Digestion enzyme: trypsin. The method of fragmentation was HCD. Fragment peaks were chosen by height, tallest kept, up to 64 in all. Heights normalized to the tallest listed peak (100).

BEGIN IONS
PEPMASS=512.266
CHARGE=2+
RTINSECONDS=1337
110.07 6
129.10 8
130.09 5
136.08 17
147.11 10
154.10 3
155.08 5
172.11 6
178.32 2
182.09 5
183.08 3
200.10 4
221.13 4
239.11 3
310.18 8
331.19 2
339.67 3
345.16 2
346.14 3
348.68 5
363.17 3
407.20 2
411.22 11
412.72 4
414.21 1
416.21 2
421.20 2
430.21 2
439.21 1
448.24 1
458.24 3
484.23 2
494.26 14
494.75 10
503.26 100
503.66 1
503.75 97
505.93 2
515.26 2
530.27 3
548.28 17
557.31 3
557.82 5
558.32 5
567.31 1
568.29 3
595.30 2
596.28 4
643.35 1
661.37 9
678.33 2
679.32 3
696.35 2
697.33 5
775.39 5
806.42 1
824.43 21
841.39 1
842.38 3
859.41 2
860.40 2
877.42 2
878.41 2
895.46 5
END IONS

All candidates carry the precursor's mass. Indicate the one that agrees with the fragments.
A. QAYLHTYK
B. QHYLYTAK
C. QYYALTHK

(A)
Matched b and y ions by option: 14 for A, 5 for B and 5 for C.

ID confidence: 99%
Matched peaks:
* 110.07 = Imm-H
* 129.10 = y1-H2O+
* 130.09 = y1-NH3+
* 136.08 = Imm-Y
* 147.11 = y1+
* 172.11 = a2+
* 182.09 = b2-H2O+
* 183.08 = b2-NH3+
* 200.10 = b2+
* 239.11 = int. HT
* 310.18 = y2+
* 331.19 = y5++
* 345.16 = b3-H2O+
* 346.14 = b3-NH3+
* 348.68 = b6-H2O++
* 363.17 = b3+
* 411.22 = y3+
* 412.72 = y6++
* 414.21 = int. YLH
* 430.21 = b7-H2O++
* 439.21 = b7++
* 448.24 = y7++
* 458.24 = b4-H2O+
* 503.26 = precursor-H2O++
* 503.75 = precursor-NH3++
* 515.26 = int. YLHT
* 530.27 = y4-H2O+
* 548.28 = y4+
* 595.30 = b5-H2O+
* 596.28 = b5-NH3+
* 643.35 = y5-H2O+
* 661.37 = y5+
* 696.35 = b6-H2O+
* 697.33 = b6-NH3+
* 806.42 = y6-H2O+
* 824.43 = y6+
* 859.41 = b7-H2O+
* 860.40 = b7-NH3+
* 877.42 = b7+
* 895.46 = y7+